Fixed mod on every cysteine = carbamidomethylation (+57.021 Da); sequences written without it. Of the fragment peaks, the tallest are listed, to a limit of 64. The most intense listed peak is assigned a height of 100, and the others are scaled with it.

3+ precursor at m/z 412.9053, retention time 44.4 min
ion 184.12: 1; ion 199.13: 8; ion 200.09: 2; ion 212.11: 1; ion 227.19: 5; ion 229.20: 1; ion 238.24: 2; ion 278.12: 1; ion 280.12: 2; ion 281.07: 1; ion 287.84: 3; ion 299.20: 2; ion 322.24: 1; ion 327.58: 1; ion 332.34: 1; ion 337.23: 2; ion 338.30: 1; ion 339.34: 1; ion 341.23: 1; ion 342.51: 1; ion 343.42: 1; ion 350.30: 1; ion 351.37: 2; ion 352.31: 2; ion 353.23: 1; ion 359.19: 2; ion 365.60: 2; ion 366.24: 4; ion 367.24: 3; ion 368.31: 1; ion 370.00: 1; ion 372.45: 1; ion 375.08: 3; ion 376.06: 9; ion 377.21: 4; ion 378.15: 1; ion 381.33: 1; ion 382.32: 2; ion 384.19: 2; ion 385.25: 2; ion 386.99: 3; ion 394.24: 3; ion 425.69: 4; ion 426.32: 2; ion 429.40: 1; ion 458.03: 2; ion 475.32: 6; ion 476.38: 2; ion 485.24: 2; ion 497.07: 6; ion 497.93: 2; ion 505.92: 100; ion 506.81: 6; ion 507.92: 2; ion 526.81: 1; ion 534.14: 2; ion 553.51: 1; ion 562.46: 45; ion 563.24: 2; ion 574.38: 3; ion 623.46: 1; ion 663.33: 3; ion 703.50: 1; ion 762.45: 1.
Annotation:
- y8 2+, 505.92
- y9 2+, 562.46
- y3, 376.06
- a2, 199.13
- y4, 475.32
- b2, 227.19
- y7 2+, 425.69
- y5 2+, 287.84
- y5, 574.38
- b5, 663.33
- y4 iso1, 476.38
Peptide: ILCFEVVTKK
Match probability: 99%
PTMs: only the fixed ones | Elemental formula: C57H97N13O15S | Calculated mass: 1235.6948 Da | Matched intensity: 64% | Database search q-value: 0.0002 | From protein: Chitin synthase 1 (CHS1, P08004) | Measured neutral mass: 1235.694 Da

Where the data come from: The sample was sourced from Saccharomyces cerevisiae. Conditions of this sample: material: cells; treatment: DSSO crosslinking 2.5 mM; extract: GFP-Trap pull-down. Cleaved with trypsin. Spectra from LTQ Orbitrap Velos, fragmentation method CID. Fragment tolerance: 0.5 m/z.